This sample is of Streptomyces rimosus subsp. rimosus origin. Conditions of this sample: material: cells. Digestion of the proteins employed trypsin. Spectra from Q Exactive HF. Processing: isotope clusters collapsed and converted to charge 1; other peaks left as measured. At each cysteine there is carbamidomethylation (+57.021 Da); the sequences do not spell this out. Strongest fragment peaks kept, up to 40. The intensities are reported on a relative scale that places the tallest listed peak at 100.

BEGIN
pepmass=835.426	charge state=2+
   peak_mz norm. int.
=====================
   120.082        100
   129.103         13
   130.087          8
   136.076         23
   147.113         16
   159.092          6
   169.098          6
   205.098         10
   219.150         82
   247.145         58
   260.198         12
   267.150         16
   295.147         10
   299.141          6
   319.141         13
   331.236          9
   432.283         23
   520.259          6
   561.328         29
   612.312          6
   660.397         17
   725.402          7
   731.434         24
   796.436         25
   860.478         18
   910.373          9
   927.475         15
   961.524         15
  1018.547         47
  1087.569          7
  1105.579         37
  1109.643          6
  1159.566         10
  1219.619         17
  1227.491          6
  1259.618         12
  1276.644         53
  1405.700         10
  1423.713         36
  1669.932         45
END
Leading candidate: VFFGNSGTEAVETALK 99%
Backbone bonds with an ion: 14 of 15 | Source protein: Putrescine aminotransferase (patA1, A0ABY3YVX3) | Protein positions: 118-133 | Precursor neutral mass: 1668.837 Da | Residues whose order the peaks leave open: V1-F2
Ions assigned: [(120.082, "imm(F)"), (129.103, "y1-H2O"), (130.087, "y1-NH3"), (147.113, "y1"), (205.098, "int(FG)"), (219.150, "a2"), (247.145, "b2"), (260.198, "y2"), (267.150, "int(FF-CO)"), (295.147, "int(FF)"), (319.141, "int(FGN)"), (331.236, "y3"), (432.283, "y4"), (561.328, "y5"), (660.397, "y6"), (731.434, "y7"), (860.478, "y8"), (961.524, "y9"), (1018.547, "y10"), (1087.569, "y11-H2O"), (1105.579, "y11"), (1219.619, "y12"), (1259.618, "y13-NH3"), (1276.644, "y13"), (1405.700, "y14-H2O"), (1423.713, "y14")]